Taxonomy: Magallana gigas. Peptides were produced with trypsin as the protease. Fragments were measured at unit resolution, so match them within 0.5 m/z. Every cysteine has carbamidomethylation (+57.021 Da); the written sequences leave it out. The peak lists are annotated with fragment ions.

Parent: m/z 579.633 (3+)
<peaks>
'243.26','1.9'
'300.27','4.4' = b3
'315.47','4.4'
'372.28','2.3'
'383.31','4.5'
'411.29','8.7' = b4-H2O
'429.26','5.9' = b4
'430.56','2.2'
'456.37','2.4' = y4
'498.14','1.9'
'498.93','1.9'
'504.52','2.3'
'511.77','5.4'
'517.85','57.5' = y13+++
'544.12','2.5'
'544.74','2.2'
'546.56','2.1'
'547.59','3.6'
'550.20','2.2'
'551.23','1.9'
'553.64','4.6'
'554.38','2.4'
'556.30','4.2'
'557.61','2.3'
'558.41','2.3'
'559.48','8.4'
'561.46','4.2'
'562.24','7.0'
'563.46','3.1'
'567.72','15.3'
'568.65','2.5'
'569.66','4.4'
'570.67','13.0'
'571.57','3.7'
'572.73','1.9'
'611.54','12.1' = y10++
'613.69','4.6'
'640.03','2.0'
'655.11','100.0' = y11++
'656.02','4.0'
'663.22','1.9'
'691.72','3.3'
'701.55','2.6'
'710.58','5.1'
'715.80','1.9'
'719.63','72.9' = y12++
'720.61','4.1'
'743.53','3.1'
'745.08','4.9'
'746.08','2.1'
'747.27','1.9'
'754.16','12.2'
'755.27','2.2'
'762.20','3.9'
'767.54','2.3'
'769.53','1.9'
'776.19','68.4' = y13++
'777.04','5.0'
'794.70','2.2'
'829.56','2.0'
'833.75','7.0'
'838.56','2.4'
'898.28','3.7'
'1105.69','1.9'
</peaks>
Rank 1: ADLESDVFFEKPALR (prob. 99%)
Cleavages seen: 5 of 14 | Stretches of unproven order: A1-D2, D6-K11, P12-R15